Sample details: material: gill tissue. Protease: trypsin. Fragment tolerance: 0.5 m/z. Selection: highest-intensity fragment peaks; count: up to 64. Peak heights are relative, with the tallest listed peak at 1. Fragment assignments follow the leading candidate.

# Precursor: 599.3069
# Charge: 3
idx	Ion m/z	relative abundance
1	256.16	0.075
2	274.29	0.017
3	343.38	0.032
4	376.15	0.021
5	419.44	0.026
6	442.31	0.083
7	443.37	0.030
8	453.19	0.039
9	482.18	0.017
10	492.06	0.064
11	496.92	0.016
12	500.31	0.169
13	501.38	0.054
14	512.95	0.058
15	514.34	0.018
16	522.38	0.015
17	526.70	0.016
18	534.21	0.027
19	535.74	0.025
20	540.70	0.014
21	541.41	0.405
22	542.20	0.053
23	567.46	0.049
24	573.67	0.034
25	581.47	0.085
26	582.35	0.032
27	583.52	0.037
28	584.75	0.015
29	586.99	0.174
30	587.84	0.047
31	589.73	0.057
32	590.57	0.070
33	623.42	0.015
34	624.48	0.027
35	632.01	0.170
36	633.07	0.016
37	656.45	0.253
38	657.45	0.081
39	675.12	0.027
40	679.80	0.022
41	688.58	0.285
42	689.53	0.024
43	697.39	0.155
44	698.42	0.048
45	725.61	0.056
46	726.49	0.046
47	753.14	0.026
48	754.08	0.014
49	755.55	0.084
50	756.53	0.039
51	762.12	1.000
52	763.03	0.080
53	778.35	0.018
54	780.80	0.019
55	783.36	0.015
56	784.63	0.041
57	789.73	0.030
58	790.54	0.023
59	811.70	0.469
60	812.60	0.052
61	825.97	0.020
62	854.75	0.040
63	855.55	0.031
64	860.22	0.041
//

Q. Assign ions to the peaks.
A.
256.16,b3-H2O
376.15,y4
534.21,b5
541.41,y15+++
567.46,y11++
632.01,y12++
688.58,y13++
762.12,y14++
811.70,y15++

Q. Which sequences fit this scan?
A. {"SSVFLENSAKDEITGAK": "secure, 99%"}

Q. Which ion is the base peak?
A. At m/z 762.12: y14++, corresponding to the last 14 residues (FLENSAKDEITGAK), charge 2+.

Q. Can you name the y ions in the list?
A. y4, y11, y12, y13, y14 and y15.